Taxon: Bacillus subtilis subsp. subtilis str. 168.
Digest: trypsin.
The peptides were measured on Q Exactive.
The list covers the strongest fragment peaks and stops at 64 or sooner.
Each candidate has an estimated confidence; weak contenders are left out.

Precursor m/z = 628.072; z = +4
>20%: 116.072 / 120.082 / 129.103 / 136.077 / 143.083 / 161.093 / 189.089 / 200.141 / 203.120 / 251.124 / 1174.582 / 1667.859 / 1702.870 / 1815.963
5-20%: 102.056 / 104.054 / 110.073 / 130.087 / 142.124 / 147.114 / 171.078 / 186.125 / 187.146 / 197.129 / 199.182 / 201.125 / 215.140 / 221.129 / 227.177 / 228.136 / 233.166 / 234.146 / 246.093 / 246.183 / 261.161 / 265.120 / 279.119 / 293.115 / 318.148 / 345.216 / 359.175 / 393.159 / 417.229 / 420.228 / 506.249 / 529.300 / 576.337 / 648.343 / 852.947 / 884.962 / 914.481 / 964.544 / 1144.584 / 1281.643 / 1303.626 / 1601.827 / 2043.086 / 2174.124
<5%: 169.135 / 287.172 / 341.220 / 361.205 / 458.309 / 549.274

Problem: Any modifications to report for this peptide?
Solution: No.

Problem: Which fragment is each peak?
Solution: imm. E = 102.056; imm. M = 104.054; imm. F = 120.082; y(1)-H2O = 129.103; y(1)-NH3 = 130.087; y(1) = 147.114; a(2) = 161.093; b(2)-H2O = 171.078; b(2) = 189.089; y(2) = 234.146; int(TGK) = 287.172; b(3)-H2O = 318.148; int(NII) = 341.220; int(MNI) = 359.175; int(FMN) = 393.159; y(7)++ = 417.229; y(3) = 420.228; int(FMNI) = 506.249; y(4) = 549.274; y(5) = 648.343; y(10) = 1174.582; y(11) = 1303.626; y(14) = 1601.827; y(15) = 1702.870; y(16) = 1815.963; y(18) = 2043.086; y(19) = 2174.124

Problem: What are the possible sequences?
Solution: {"STFMNIITGKLEPDEGKVEWSK": "secure, 99%"}

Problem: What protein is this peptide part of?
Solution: Uncharacterized ABC transporter ATP-binding protein YfmM (yfmM, O34512), residues 43 to 64.